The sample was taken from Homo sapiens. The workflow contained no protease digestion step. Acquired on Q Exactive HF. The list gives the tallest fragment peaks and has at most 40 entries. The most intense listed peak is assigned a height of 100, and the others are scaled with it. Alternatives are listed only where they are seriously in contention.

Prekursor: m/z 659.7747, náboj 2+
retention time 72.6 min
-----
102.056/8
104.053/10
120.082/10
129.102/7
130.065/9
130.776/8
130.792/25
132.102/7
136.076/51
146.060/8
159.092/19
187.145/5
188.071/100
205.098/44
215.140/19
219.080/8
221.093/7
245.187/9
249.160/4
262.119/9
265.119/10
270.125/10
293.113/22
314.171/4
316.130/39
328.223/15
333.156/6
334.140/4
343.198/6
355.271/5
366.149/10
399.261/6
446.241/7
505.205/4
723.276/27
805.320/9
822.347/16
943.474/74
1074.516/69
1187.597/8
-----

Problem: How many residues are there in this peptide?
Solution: Length: 10 residues.

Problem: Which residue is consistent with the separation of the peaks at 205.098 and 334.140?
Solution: Gap: 129.042 | Match: glutamate (E) | Residue mass: 129.043

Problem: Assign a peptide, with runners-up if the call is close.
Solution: M[+15.9949]AFQNDVYEW - firm, 99%

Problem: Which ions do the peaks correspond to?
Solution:
102.056 immonium E
104.053 immonium M
120.082 immonium F
136.076 immonium Y
159.092 immonium W
205.098 y1
219.080 b2
316.130 y2-H2O
334.140 y2
366.149 b3
505.205 FQND internal
723.276 b6
805.320 b7-NH3
822.347 b7
Apparently also in the isolation window: KLIDETQDMLL, charge 2, m/z 659.85; its peaks: y1 132.102, y2 245.187, b3 355.271, b8 943.474, b9 1074.516, b10 1187.597